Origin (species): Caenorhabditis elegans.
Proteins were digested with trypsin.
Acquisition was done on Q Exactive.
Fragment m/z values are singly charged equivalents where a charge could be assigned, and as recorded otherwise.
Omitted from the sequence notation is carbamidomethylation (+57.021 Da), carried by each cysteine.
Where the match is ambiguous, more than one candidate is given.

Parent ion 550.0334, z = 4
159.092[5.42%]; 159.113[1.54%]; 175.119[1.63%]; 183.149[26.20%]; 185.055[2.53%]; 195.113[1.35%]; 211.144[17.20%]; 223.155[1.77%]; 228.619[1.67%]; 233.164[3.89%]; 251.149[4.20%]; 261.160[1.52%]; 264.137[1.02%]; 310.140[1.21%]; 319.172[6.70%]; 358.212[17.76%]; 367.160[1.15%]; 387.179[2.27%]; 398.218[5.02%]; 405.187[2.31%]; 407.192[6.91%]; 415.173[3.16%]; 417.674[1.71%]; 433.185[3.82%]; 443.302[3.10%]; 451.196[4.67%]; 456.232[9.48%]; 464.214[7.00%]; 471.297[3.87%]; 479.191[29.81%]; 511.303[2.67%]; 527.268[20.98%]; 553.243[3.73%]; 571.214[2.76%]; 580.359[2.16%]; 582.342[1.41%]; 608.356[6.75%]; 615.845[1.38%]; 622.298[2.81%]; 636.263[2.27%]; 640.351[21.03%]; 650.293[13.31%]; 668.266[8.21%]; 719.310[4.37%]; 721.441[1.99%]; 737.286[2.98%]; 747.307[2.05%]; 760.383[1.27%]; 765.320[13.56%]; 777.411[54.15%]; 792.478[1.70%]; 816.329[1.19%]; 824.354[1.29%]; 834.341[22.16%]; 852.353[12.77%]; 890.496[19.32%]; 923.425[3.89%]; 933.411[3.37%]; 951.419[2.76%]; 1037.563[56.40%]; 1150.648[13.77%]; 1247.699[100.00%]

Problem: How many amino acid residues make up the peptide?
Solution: Peptide length = 20 residues.

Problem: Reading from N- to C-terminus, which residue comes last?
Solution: Arginine [R].

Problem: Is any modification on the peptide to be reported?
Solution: No, none.

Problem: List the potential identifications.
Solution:
1. PPPNGWDSVPIFIHLAHGSR 90%

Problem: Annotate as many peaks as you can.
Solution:
| m/z | ion |
|---|---|
| 175.119 | y1 |
| 319.172 | y3 |
| 456.232 | y4 |
| 228.619 | y4^2+ |
| 527.268 | y5 |
| 264.137 | y5^2+ |
| 640.351 | y6 |
| 777.411 | y7 |
| 890.496 | y8 |
| 1037.563 | y9 |
| 1150.648 | y10 |
| 1247.699 | y11 |
| 195.113 | b2 |
| 760.383 | y7-NH3 |
| 615.845 | y11-NH3^2+ |
| 747.307 | b7-NH3 |
| 834.341 | b8-NH3 |
| 933.411 | b9-NH3 |
| 183.149 | int(PI-CO) |
| 211.144 | int(PI) |
| 223.155 | int(IH-CO) |
| 233.164 | int(IF-CO) |
| 251.149 | int(IH) |
| 261.160 | int(IF) |
| 358.212 | int(PIF) |
| 398.218 | int(FIH) |
| 471.297 | int(PIFI) |
| 511.303 | int(IFIH) |
| 608.356 | int(PIFIH) |
| 721.441 | int(PIFIHL) |
| 159.092 | imm W |

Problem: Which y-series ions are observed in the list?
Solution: y1, y3, y4, y5, y6, y7, y8, y9, y10 and y11.

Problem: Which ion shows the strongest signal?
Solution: For m/z 1247.699, the assignment is y11: the last 11 residues (PIFIHLAHGSR), charge 1+.

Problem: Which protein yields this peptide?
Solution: AMPK1_CBM domain-containing protein (CELE_F46H5.7, H2L049), residues 68 to 87.

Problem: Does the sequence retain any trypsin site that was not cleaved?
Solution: The peptide contains none.